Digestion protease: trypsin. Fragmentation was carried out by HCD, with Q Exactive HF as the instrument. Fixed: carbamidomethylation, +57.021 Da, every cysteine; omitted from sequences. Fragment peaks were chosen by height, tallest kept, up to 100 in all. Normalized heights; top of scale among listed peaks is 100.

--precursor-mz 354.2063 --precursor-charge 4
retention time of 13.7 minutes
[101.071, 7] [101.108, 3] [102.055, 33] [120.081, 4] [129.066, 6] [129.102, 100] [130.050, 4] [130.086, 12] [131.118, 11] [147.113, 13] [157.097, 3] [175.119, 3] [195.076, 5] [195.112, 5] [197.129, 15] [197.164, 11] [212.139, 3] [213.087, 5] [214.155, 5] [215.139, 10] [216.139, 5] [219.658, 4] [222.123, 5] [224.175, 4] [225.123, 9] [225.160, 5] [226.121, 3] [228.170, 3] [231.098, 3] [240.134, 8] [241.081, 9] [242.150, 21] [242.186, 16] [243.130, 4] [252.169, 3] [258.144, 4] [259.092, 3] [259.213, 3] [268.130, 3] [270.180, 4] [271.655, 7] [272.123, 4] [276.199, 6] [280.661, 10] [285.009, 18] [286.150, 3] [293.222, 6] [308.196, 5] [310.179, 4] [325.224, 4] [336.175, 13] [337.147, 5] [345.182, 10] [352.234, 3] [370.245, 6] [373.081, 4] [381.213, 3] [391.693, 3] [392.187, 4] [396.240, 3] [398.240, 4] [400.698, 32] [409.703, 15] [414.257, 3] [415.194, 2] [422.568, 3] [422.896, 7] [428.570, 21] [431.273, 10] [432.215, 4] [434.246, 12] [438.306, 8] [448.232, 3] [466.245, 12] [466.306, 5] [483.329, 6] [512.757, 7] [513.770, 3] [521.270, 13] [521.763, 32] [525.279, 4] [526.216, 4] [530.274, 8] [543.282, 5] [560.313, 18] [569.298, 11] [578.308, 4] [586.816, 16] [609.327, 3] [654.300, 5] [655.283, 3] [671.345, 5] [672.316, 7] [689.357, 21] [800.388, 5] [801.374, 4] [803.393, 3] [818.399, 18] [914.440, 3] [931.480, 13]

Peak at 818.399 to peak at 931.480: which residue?
Here the gap is 113.081, a match for leucine or isoleucine (L/I) with its residue mass of 113.084.

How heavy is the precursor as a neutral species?
It comes to 1412.796 Da, via (m/z − 1.00728) × 4.

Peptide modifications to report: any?
No modification to report.

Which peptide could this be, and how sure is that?
LKLQLEEERQK
Confidence in the match: very strong, 99%
Next best: none in contention

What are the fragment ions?
ion	m/z
y1-H2O	129.10
immonium E	102.06
y6-H2O^2+	400.70
y8-NH3^2+	521.76
y5	689.36
internal-LQ	242.15
y6	818.40
y4	560.31
y9^2+	586.82
b2	242.19
y6^2+	409.70
y1	147.11
y5-H2O^2+	336.18
y7	931.48
y8-H2O^2+	521.27
y1-NH3	130.09
y10^3+	434.25
y7^2+	466.25
y4^2+	280.66
y3	431.27
y5^2+	345.18
internal-EE-H2O	241.08
y8^2+	530.27
y4-H2O^2+	271.66
immonium Q	101.07
b4	483.33
internal-KLQ	370.25
internal-LQ-CO	214.16
y5-H2O	671.35
y6-H2O	800.39
b4-NH3	466.31
y4-NH3	543.28
b2-NH3	225.16
y3^2+	216.14
y6-NH3	801.37
b2-H2O	224.18
y2-NH3	258.14
y9-NH3^2+	578.31
internal-EE-CO	231.10
immonium K	101.11
internal-EE	259.09
internal-ER	286.15
internal-EER	415.19